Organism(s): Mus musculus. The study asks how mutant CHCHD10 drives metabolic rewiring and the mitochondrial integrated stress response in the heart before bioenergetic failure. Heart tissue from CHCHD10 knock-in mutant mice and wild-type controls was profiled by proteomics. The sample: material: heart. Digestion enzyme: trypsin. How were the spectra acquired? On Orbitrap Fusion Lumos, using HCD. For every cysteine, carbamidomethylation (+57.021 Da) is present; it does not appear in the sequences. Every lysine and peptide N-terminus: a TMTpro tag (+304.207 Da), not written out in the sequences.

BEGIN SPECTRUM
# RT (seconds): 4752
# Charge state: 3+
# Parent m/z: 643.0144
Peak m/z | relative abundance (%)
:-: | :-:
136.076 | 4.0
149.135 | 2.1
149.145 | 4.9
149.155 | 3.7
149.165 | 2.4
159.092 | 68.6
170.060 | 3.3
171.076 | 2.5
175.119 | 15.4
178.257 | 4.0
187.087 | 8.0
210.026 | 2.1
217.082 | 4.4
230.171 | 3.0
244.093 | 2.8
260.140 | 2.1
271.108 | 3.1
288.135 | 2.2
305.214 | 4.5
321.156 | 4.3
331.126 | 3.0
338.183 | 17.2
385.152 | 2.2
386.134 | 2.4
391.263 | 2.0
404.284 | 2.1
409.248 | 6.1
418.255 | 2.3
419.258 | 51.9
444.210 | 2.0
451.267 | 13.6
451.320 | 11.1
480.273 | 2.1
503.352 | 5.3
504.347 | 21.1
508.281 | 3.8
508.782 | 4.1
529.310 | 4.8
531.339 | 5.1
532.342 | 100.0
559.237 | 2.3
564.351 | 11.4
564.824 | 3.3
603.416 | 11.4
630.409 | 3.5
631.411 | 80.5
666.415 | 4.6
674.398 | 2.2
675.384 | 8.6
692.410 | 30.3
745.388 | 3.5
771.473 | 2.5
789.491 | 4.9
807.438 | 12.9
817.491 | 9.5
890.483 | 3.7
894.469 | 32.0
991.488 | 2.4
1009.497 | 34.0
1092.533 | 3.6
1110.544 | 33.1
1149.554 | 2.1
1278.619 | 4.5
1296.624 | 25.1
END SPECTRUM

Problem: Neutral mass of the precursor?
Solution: Mass (neutral) 1926.021 Da, computed as (m/z − 1.00728) × 3.

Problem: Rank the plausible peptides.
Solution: NLVWTDSDQLLYR
How sure: confident, 99%

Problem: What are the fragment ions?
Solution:
  175.12 y1
  338.18 y2
  451.27 y3
  564.35 y4
  692.41 y5
  807.44 y6
  894.47 y7
  1009.50 y8
  1110.54 y9
  1296.62 y10
  419.26 b1
  532.34 b2
  631.41 b3
  817.49 b4
  321.16 y2-NH3
  675.38 y5-NH3
  991.49 y8-H2O
  1092.53 y9-H2O
  1278.62 y10-H2O
  391.26 a1
  504.35 a2
  603.42 a3
  789.49 a4
  217.08 TD internal
  244.09 DQ internal
  260.14 WT-CO internal
  288.14 WT internal
  331.13 SDQ internal
  444.21 SDQL internal
  136.08 imm(Y)
  159.09 imm(W)
  305.21 cleaved tag

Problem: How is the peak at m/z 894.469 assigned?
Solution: It is y7 at m/z 894.469: the last 7 residues (SDQLLYR), charge 1+.